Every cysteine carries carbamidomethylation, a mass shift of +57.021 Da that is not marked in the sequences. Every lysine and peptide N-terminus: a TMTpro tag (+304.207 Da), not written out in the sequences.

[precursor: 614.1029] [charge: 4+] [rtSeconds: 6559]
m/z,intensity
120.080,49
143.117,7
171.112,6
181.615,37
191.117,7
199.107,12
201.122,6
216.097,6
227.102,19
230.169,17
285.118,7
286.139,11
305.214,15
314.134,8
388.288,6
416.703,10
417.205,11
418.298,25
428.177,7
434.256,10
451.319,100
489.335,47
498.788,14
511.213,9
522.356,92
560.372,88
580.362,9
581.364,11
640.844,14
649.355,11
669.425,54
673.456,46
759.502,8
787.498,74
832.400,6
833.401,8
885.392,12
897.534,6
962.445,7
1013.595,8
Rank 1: LAALNPESNTAGLDIFAK
Chance of being right: 99%
Calculated mass: 2452.3823 Da | Matched intensity: 76% | Cleavages seen: 10 of 17 | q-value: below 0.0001 | Species: Homo sapiens | Precursor neutral mass: 2452.382 Da | Residues whose order the peaks leave open: P6-E7, S8-L13, D14-I15
Peaks accounted for:
120.080,Imm-F
143.117,int. GL-CO
171.112,int. GL
199.107,int. PE-CO
216.097,int. NT
227.102,int. PE
286.139,int. GLD
305.214,whole tag
314.134,int. PES
418.298,b1
428.177,int. NPES
451.319,y1
489.335,b2
522.356,y2
560.372,b3
669.425,y3
673.456,b4
759.502,a5
787.498,b5
897.534,y5
1013.595,b7

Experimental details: Sample from Homo sapiens. Experimental condition: strain: RPE1; material: cells; tmt mix: wild type and Cdh1 mutant, barasertib and untreated. The peptides result from digestion with trypsin. Fragmentation: HCD; instrument: Orbitrap Eclipse.